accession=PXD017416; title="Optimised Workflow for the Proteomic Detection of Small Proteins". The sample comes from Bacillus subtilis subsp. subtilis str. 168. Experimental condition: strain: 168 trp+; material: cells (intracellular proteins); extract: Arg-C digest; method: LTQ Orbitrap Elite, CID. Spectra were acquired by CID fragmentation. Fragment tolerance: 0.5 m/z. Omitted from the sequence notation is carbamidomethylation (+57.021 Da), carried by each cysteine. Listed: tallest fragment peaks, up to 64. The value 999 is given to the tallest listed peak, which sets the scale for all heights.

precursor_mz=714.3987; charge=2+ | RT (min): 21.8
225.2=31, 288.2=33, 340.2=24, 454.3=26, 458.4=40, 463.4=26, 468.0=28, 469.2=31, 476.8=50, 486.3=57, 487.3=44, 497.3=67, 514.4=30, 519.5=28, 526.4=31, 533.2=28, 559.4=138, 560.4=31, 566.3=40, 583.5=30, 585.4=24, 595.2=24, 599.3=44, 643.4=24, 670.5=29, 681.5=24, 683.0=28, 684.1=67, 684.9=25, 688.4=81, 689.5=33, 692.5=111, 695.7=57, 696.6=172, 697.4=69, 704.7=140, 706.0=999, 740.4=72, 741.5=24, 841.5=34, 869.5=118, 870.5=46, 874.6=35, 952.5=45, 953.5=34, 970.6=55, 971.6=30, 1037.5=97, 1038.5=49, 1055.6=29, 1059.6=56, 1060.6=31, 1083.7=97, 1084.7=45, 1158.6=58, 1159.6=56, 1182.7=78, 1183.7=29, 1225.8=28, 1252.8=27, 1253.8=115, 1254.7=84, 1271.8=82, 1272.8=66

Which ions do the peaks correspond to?
458.4 = y4 | 559.4 = y5 | 688.4 = y6 | 874.6 = y8 | 1059.6 = y11 | 1158.6 = y12 | 1271.8 = y13 | 740.4 = b8 | 869.5 = b9 | 970.6 = b10 | 1083.7 = b11 | 1182.7 = b12 | 1253.8 = b13 | 670.5 = y6-H2O | 952.5 = b10-H2O | 526.4 = a6 | 841.5 = a9 | 1055.6 = a11 | 1225.8 = a13 | 560.4 = y5 M+1 | 689.5 = y6 M+1 | 741.5 = b8 M+1 | 870.5 = b9 M+1 | 971.6 = b10 M+1 | 1060.6 = y11 M+1 | 1084.7 = b11 M+1 | 1183.7 = b12 M+1 | 1272.8 = y13 M+1

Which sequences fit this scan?
RLVGGAGEETIVAR
Posterior probability: 99%

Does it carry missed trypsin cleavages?
Yes; the enzyme missed 1, after R1.